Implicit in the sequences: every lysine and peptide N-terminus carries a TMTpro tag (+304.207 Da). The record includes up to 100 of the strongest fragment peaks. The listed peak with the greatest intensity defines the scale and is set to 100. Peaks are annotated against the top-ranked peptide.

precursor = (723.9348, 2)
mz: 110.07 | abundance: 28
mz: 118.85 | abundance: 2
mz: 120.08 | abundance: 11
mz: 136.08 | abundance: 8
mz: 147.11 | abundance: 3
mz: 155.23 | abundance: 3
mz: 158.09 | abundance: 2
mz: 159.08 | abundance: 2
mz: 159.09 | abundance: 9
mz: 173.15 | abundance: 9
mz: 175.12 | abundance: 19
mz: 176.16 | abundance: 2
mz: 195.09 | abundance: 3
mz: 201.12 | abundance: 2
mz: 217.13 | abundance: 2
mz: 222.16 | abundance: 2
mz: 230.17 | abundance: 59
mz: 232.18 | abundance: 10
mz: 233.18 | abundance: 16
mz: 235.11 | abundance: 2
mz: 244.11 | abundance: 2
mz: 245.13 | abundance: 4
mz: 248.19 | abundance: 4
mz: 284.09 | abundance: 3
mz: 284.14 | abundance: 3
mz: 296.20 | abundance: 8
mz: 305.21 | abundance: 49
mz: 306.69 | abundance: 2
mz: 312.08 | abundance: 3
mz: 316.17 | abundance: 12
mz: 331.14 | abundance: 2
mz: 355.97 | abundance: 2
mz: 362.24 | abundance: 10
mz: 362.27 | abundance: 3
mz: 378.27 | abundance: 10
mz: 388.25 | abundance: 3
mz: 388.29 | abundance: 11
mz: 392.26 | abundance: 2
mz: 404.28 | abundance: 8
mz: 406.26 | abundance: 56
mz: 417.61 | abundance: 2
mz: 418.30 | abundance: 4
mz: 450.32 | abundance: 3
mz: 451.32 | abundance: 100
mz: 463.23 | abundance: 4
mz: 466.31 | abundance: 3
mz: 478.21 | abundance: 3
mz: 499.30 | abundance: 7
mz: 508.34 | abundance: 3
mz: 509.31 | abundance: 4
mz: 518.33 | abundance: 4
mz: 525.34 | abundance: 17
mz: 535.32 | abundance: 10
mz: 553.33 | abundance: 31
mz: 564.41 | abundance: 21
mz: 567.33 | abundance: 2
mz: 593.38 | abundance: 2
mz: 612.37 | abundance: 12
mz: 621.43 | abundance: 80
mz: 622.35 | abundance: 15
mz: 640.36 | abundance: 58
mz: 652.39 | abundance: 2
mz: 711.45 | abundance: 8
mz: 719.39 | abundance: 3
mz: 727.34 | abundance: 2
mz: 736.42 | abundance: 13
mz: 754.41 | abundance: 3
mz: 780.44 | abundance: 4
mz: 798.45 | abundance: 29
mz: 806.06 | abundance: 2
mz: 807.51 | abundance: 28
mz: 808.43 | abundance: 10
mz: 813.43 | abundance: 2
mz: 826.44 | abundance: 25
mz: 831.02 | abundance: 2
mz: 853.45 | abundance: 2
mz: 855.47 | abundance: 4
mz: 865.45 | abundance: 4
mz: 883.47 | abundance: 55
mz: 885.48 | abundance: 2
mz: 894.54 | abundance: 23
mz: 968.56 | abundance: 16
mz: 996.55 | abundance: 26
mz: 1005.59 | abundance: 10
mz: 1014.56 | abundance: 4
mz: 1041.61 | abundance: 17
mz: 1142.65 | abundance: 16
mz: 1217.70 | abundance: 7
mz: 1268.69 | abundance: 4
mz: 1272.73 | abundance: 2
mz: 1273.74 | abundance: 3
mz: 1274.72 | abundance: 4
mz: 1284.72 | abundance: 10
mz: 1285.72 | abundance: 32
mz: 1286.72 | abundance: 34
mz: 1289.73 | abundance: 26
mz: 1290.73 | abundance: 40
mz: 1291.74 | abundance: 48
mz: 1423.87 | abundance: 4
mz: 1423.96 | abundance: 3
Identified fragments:
m/z 120.08: imm(F)
m/z 159.09: imm(W)
m/z 235.11: FS internal
m/z 244.11: WG internal
m/z 305.21: whole tag
m/z 331.14: SWG internal
m/z 378.27: a1
m/z 406.26: b1
m/z 451.32: y1
m/z 478.21: FSWG internal
m/z 525.34: a2
m/z 535.32: b2-H2O
m/z 553.33: b2
m/z 564.41: y2
m/z 612.37: a3
m/z 621.43: y3
m/z 622.35: b3-H2O
m/z 640.36: b3
m/z 798.45: a4
m/z 807.51: y4
m/z 808.43: b4-H2O
m/z 826.44: b4
m/z 855.47: a5
m/z 865.45: b5-H2O
m/z 883.47: b5
m/z 894.54: y5
m/z 968.56: a6
m/z 996.55: b6
m/z 1041.61: y6
Putative IDs:
  TFSWGIK (0.99)
Calculated monoisotopic mass: 1445.8528 Da; Cleavages seen: 6 of 6; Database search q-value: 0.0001; Protein match: Nucleotide sugar transporter SLC35D1 (Slc35d1, A2AKQ0); Taxon: Mus musculus; Measured neutral mass: 1445.855 Da

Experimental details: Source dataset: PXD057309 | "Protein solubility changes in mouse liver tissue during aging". Taxonomy: Mus musculus. Recorded for this sample: run type: fraction series; material: liver; fraction: 15. The proteins underwent trypsin digestion. These are HCD spectra acquired on Orbitrap Exploris 480.